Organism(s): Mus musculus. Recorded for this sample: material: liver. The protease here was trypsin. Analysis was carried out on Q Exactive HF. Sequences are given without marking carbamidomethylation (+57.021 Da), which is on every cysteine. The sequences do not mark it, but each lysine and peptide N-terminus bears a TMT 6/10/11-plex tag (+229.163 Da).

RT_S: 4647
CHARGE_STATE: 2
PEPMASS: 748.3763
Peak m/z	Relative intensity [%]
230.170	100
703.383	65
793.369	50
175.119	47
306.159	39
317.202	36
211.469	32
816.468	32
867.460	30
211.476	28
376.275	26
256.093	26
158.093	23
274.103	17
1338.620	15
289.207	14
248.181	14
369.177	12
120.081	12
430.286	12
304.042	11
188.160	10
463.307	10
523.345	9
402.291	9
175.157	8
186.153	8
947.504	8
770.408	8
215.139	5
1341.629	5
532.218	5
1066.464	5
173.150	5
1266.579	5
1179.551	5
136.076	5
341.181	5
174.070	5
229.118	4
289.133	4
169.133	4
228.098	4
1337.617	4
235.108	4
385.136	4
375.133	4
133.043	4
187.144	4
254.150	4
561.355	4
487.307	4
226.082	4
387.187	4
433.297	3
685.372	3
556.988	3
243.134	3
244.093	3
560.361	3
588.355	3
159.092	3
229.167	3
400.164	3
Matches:
#1 SLGTDLMNEMR, probability 0.99
Calculated mass: 1494.7373 Da; Error: +0.5 ppm; Share of listed intensity explained: 62%; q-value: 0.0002; Protein match: Integrin beta-1 (Itgb1, P09055); Protein positions: 164-174; Taxon: Mus musculus; Precursor neutral mass: 1494.738 Da; Residues whose order the peaks leave open: N8-E9
What each peak is: 158.09 -> y1-NH3 | 175.12 -> y1 | 226.08 -> int(NE-H2O) | 229.12 -> int(DL) | 230.17 -> cleaved tag | 244.09 -> int(NE) | 256.09 -> int(GTD-H2O) | 274.10 -> int(GTD) | 289.13 -> y2-NH3 | 289.21 -> a1 | 306.16 -> y2 | 317.20 -> b1 | 375.13 -> int(MNE) | 387.19 -> int(LGTD) | 402.29 -> a2 | 430.29 -> b2 | 487.31 -> b3 | 532.22 -> y4-NH3 | 560.36 -> a4 | 588.36 -> b4 | 685.37 -> b5-H2O | 703.38 -> b5 | 793.37 -> y6 | 816.47 -> b6 | 947.50 -> b7 | 1066.46 -> y9 | 1179.55 -> y10